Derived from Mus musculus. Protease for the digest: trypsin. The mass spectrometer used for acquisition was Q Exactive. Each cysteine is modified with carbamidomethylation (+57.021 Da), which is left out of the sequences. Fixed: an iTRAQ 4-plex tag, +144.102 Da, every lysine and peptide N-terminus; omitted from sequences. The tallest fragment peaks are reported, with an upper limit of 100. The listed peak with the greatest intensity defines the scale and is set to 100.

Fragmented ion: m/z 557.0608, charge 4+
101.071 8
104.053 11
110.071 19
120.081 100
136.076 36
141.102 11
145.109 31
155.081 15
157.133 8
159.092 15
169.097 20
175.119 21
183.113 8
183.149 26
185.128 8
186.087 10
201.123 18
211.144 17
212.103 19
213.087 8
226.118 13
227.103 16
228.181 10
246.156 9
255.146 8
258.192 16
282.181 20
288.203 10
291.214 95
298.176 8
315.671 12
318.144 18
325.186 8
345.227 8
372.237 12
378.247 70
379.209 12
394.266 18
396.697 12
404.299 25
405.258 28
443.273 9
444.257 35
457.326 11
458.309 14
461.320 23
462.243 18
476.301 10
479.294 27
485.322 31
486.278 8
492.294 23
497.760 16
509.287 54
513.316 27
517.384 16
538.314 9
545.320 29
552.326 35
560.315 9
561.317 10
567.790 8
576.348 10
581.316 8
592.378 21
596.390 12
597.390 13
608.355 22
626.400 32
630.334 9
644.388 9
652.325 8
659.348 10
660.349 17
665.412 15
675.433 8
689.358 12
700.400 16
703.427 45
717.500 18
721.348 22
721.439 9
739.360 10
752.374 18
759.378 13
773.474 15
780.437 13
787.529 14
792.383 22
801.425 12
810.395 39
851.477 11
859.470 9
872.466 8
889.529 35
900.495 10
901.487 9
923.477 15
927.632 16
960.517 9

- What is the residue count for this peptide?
  A total of 19 residues.

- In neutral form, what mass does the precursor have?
  Result 2224.214 Da; calc: (m/z − 1.00728) × 4.

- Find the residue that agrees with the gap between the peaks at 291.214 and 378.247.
  Gap 87.033: serine (S), residue mass 87.032.

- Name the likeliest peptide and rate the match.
  YAICSALAASALPALVMSK [almost certain, 99%]

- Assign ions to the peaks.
  y1: 291.214
y2: 378.247
y3: 509.287
y3 2+: 255.146
y4: 608.355
y5: 721.439
y7: 889.529
b2: 379.209
b3: 492.294
b4: 652.325
b5: 739.360
b6: 810.395
b7: 923.477
y5-H2O: 703.427
b5-H2O: 721.348
b6-H2O: 792.383
internal-ALP: 282.181
M immonium: 104.053
Y immonium: 136.076
intact tag: 145.109